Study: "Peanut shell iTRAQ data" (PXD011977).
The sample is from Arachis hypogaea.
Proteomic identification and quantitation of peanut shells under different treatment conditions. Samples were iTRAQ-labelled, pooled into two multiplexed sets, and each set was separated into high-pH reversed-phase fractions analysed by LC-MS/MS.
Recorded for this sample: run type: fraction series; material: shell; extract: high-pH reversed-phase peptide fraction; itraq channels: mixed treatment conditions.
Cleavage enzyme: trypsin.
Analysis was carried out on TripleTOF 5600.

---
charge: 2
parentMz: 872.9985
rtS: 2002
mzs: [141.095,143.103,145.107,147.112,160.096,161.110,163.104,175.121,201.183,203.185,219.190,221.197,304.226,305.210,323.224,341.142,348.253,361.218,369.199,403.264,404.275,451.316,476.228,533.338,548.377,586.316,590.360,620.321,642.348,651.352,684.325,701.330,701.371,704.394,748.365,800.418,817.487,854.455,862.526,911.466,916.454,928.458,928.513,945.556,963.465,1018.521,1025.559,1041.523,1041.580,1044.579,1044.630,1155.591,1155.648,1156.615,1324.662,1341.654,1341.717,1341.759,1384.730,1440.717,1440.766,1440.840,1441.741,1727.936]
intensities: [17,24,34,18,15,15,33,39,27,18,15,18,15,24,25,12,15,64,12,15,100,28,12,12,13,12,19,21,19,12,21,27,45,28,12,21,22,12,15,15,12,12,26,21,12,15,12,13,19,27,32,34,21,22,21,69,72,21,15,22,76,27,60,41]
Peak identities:
y_1 +R	175.121
y_3 +SV	361.218
y_6 +PQD	701.371
y_7 +V	800.418
y_9 +LQ	1041.580
y_10 +N	1155.591
y_11 +W	1341.717
b_1 +[iTRAQ8plex]-V	404.275
b_2 +W	590.360
b_3 +N	704.394
b_4 +L	817.487
b_5 +Q	945.556
b_6 +V	1044.630
b_9 +PQD	1384.730
y_6-NH3	684.325
y_8-NH3	911.466
y_11-NH3	1324.662
b_5-NH3	928.513
whole tag	305.210
Matches:
#1 [iTRAQ8plex]-VWNLQVPQDSVR	99%
PTMs: an iTRAQ 8-plex tag on the N-terminus | Precursor mass error: +14.3 ppm | Bonds covered: 8 of 11 | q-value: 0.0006 | Measured neutral mass: 1743.982 Da | Residues the ladder does not order: P7-D9, S10-V11